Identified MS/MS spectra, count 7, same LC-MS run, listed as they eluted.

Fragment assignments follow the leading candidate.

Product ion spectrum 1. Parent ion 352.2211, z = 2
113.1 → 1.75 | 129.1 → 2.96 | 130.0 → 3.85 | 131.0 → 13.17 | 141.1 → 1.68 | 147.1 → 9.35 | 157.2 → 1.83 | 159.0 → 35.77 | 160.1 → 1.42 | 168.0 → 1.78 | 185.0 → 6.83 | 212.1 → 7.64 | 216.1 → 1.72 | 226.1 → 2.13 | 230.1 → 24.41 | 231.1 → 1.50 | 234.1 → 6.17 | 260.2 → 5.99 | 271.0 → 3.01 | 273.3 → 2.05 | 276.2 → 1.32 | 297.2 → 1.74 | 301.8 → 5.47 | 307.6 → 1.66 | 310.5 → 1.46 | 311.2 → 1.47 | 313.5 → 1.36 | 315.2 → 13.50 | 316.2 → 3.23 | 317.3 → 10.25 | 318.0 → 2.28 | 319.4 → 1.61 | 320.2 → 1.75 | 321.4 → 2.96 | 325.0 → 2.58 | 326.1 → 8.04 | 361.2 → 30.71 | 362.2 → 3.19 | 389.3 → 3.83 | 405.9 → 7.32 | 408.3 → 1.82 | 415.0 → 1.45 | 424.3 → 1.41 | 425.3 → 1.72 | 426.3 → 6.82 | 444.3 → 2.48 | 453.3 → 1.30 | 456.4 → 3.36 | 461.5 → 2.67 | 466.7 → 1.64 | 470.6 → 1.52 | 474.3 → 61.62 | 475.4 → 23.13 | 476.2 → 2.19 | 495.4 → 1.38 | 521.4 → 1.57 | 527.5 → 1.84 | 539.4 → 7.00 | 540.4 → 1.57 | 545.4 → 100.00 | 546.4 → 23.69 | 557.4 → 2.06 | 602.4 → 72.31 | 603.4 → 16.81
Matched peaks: 129.1 y1-H2O | 130.0 y1-NH3 | 131.0 a2 | 147.1 y1 | 159.0 b2 | 212.1 b3-H2O | 230.1 b3 | 260.2 y2 | 273.3 y5²⁺ | 301.8 y6²⁺ | 315.2 a4 | 361.2 y3 | 362.2 y3 M+1 | 426.3 b5-H2O | 444.3 b5 | 456.4 y4-H2O | 474.3 y4 | 475.4 y4 M+1 | 545.4 y5 | 546.4 y5 M+1 | 557.4 b6 | 602.4 y6 | 603.4 y6 M+1
Match: TGAITIK (99%)

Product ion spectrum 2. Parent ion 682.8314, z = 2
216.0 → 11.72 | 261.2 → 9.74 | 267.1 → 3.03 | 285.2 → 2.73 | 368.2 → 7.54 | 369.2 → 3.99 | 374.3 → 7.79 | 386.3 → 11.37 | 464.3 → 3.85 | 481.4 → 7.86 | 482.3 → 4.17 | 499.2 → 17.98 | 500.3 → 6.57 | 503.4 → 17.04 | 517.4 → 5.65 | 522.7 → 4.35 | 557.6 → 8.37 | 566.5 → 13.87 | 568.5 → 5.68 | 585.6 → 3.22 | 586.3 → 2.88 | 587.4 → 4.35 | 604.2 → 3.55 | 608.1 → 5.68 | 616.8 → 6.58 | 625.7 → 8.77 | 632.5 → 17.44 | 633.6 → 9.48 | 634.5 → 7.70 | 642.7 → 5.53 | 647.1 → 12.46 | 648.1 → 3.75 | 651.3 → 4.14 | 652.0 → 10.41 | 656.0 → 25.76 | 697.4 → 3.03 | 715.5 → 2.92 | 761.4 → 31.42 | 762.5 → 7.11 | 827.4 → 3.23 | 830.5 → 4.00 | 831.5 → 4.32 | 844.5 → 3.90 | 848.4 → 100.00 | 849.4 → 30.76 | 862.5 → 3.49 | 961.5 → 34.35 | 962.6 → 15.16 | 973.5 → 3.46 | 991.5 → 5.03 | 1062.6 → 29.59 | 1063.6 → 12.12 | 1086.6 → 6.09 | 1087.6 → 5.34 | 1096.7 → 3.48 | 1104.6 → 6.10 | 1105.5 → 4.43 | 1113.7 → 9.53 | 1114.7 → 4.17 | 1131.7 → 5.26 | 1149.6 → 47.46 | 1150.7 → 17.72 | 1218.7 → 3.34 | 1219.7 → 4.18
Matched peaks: 216.0 b2 | 261.2 y2 | 285.2 b3-H2O | 374.3 y3 | 386.3 b4-H2O | 481.4 y8²⁺ | 499.2 b5-H2O | 503.4 y4 | 517.4 b5 | 566.5 y10-H2O²⁺ | 586.3 b6-H2O | 587.4 b6-NH3 | 625.7 y11²⁺ | 632.5 y5 | 633.6 y5 M+1 | 715.5 b7-H2O | 761.4 y6 | 762.5 y6 M+1 | 830.5 y7-H2O | 831.5 y7-NH3 | 844.5 b8-H2O | 848.4 y7 | 849.4 y7 M+1 | 862.5 b8 | 961.5 y8 | 962.6 y8 M+1 | 973.5 b9-H2O | 991.5 b9 | 1062.6 y9 | 1063.6 y9 M+1 | 1086.6 b10-H2O | 1104.6 b10 | 1105.5 b10 M+1 | 1131.7 y10-H2O | 1149.6 y10 | 1150.7 y10 M+1 | 1218.7 b11
Match: NTSTLSEEEINK (99%)

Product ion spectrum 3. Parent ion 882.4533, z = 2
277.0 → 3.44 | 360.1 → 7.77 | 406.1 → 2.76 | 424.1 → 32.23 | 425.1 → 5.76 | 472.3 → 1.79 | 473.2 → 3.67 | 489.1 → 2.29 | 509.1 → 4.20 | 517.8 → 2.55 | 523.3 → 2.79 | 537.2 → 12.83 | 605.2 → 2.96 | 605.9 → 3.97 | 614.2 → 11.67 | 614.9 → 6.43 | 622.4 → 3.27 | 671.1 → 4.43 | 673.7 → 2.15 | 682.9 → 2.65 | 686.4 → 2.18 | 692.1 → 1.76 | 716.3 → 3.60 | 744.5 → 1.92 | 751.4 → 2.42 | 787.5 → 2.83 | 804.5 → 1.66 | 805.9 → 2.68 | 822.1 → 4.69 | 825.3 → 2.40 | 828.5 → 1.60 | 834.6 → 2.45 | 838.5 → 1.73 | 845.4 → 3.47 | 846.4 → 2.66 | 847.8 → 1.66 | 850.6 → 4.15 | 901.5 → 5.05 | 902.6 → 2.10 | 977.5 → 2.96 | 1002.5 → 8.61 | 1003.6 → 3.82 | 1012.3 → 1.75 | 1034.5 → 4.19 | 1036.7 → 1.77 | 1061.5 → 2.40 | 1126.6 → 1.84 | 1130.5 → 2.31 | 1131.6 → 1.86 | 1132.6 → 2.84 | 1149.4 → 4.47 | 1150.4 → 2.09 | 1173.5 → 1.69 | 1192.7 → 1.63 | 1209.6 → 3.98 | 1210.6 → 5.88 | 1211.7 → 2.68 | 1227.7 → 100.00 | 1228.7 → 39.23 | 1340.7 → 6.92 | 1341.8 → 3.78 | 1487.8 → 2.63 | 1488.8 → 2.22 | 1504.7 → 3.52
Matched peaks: 277.0 b2 | 406.1 b3-H2O | 424.1 b3 | 425.1 b3 M+1 | 509.1 a4 | 537.2 b4 | 614.2 y11²⁺ | 686.4 y6 | 787.5 y7 | 845.4 b7-H2O | 901.5 y8 | 902.6 y8 M+1 | 977.5 b8 | 1002.5 y9 | 1003.6 y9 M+1 | 1061.5 b9-NH3 | 1130.5 y10 | 1131.6 y10 M+1 | 1209.6 y11-H2O | 1210.6 y11-NH3 | 1211.7 y11-NH3 M+1 | 1227.7 y11 | 1228.7 y11 M+1 | 1340.7 y12 | 1341.8 y12 M+1 | 1487.8 y13 | 1488.8 y13 M+1 | 1504.7 b13
Match: M[+15.9949]EFLPQTNTNQAIIK (99%)

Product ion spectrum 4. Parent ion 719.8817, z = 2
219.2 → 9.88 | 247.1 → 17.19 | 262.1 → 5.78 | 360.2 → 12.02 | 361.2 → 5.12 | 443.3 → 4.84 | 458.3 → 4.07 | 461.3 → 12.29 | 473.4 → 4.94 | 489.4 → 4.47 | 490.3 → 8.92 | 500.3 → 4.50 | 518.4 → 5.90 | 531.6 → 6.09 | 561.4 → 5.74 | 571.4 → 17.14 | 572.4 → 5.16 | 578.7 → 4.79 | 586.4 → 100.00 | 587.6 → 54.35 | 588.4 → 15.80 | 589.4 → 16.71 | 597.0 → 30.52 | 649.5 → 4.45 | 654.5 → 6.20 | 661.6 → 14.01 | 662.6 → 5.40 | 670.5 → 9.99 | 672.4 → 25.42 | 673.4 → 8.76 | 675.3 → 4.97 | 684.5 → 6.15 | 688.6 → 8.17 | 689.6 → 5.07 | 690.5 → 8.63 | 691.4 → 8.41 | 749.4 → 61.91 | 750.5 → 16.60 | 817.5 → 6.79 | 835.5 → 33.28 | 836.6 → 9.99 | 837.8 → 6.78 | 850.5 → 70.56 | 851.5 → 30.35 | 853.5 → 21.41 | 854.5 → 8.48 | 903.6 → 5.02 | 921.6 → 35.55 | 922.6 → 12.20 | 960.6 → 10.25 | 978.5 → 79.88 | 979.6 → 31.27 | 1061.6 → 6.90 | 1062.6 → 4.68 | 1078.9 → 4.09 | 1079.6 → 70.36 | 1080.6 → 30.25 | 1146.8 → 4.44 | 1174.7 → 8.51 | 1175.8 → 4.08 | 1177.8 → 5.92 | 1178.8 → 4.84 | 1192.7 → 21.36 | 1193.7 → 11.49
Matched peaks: 219.2 a2 | 247.1 b2 | 262.1 y2 | 360.2 b3 | 361.2 y3 | 443.3 b4-H2O | 461.3 b4 | 489.4 y4 | 490.3 a5 | 500.3 b5-H2O | 518.4 b5 | 561.4 a6 | 571.4 b6-H2O | 586.4 y5 | 589.4 b6 | 597.0 y11²⁺ | 661.6 y12-H2O²⁺ | 670.5 y12²⁺ | 672.4 b7-H2O | 673.4 b7-H2O M+1 | 690.5 b7 | 749.4 y6 | 750.5 y6 M+1 | 835.5 b8-H2O | 836.6 b8-H2O M+1 | 850.5 y7 | 851.5 y7 M+1 | 853.5 b8 | 854.5 b8 M+1 | 903.6 y8-H2O | 921.6 y8 | 922.6 y8 M+1 | 960.6 y9-H2O | 978.5 y9 | 979.6 y9 M+1 | 1079.6 y10 | 1080.6 y10 M+1 | 1174.7 y11-H2O | 1175.8 y11-H2O M+1 | 1177.8 b11 | 1178.8 b11 M+1 | 1192.7 y11 | 1193.7 y11 M+1
Match: VFLTGATYPQVDK (99%)

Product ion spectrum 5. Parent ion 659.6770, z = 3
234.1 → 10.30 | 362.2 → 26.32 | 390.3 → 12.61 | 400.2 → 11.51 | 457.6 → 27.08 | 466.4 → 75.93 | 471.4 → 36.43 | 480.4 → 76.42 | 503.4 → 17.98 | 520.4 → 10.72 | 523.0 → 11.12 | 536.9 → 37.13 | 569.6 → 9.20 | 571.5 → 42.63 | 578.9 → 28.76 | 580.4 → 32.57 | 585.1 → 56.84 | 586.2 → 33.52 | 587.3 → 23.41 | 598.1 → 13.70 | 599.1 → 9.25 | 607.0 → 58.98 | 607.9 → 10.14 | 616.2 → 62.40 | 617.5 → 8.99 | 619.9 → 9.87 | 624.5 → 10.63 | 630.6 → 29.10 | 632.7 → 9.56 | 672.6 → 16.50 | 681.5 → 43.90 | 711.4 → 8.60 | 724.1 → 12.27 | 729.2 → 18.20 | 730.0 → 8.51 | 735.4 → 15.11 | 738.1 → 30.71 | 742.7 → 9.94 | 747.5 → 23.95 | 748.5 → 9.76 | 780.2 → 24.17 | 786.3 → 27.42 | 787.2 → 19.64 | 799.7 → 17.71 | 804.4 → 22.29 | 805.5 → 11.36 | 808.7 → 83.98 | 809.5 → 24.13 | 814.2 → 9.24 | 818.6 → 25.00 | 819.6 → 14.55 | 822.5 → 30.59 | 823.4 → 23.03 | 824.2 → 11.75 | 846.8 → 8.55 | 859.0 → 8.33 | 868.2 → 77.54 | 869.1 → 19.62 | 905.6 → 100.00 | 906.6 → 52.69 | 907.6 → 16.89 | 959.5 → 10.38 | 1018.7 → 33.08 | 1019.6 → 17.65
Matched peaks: 234.1 y2 | 362.2 b3 | 390.3 y4 | 471.4 b9-H2O²⁺ | 480.4 b9²⁺ | 503.4 y5 | 520.4 b5 or y15³⁺ | 536.9 b10²⁺ | 571.5 b11-H2O²⁺ | 580.4 b11²⁺ | 585.1 y17³⁺ | 607.0 b12-H2O²⁺ | 616.2 b12²⁺ | 681.5 b13²⁺ | 735.4 b7 | 738.1 b14²⁺ | 747.5 y7 | 748.5 y7 M+1 | 780.2 y15²⁺ | 804.4 b8-H2O | 805.5 b8-H2O M+1 | 808.7 y16²⁺ | 818.6 y8 | 819.6 y8 M+1 | 822.5 b8 | 905.6 y9 | 906.6 y9 M+1 | 959.5 b9 | 1018.7 y10 | 1019.6 y10 M+1
Match: [-17.0265]-QLHGTTNSHLSAMIIGVSK (99%)

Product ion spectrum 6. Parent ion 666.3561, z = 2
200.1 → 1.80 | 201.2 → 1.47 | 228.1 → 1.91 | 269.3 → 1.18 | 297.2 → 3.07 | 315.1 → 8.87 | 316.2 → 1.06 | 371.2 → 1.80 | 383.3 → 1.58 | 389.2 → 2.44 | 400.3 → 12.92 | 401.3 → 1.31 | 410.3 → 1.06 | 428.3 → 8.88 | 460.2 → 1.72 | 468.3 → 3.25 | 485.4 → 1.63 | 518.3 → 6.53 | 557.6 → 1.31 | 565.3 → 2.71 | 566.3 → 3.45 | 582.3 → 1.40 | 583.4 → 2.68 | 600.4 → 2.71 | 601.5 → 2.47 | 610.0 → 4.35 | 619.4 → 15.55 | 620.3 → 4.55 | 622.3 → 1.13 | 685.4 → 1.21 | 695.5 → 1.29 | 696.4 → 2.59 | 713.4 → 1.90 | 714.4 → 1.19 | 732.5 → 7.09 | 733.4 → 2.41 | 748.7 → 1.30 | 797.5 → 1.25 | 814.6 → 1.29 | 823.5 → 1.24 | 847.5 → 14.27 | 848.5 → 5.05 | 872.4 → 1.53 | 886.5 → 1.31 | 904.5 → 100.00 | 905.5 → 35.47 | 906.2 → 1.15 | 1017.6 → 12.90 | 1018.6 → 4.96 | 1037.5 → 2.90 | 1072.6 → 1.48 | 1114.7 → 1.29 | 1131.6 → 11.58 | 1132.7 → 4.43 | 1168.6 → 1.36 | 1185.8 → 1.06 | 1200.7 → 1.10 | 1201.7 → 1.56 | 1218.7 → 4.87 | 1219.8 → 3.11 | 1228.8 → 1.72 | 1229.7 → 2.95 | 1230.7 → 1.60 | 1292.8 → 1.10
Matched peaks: 297.2 b3-H2O | 315.1 b3 | 389.2 y3 | 400.3 a4 | 428.3 b4 | 468.3 b5-NH3 | 518.3 y4 | 566.3 y10²⁺ | 583.4 b6-NH3 | 600.4 b6 | 610.0 y11²⁺ | 619.4 y5 | 620.3 y5 M+1 | 696.4 b7-NH3 | 713.4 b7 | 732.5 y6 | 733.4 y6 M+1 | 847.5 y7 | 848.5 y7 M+1 | 904.5 y8 | 905.5 y8 M+1 | 1017.6 y9 | 1018.6 y9 M+1 | 1072.6 b10 | 1131.6 y10 | 1132.7 y10 M+1 | 1218.7 y11 | 1219.8 y11 M+1
Match: ISNIGDITEELK (99%)

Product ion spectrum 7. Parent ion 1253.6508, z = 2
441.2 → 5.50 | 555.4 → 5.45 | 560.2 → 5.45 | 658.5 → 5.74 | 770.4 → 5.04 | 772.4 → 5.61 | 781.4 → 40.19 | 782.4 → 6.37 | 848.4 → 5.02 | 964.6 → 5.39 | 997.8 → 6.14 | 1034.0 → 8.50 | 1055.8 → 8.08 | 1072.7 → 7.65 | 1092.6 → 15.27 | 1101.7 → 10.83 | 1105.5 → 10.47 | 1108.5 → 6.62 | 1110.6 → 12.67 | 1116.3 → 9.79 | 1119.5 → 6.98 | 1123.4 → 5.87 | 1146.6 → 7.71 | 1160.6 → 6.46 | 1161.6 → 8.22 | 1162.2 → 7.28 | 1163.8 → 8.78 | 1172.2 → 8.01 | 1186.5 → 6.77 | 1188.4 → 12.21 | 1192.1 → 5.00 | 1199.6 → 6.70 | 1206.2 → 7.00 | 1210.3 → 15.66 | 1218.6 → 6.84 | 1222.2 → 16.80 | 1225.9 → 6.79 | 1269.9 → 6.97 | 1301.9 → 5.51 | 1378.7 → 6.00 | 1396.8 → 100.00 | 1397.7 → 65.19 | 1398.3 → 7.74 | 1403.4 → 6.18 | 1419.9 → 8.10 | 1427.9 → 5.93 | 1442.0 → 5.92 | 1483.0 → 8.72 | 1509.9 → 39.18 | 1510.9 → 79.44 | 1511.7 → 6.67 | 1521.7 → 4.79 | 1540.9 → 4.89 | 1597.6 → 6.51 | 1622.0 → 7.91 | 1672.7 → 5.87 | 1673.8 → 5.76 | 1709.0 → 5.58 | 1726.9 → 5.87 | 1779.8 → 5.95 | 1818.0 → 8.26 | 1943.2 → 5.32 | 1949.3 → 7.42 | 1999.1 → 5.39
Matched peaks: 441.2 b4 | 658.5 y6 | 770.4 y7-NH3 | 781.4 b7 | 782.4 b7 M+1 | 1034.0 y19²⁺ | 1092.6 b10-H2O | 1110.6 b10 | 1378.7 y13-H2O | 1396.8 y13 | 1397.7 y13 M+1 | 1509.9 y14 | 1521.7 b14 | 1709.0 y16-NH3
Match: [-17.0265]-QSEILNISEIPAENPTETPIISK (90%)

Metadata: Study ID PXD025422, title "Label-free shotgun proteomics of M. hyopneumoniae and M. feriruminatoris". The study covers Mesomycoplasma hyopneumoniae 232 and Mycoplasma feriruminatoris. Recorded for this sample: strain: 232; material: cells; medium: Hayflick medium without glucose with 0.5% sodium pyruvate; time: 48 h growth. Proteolytic enzyme: trypsin. The measurements used LTQ Orbitrap Velos as the mass spectrometer and CID for fragmentation. Fragment tolerance: 0.5 m/z.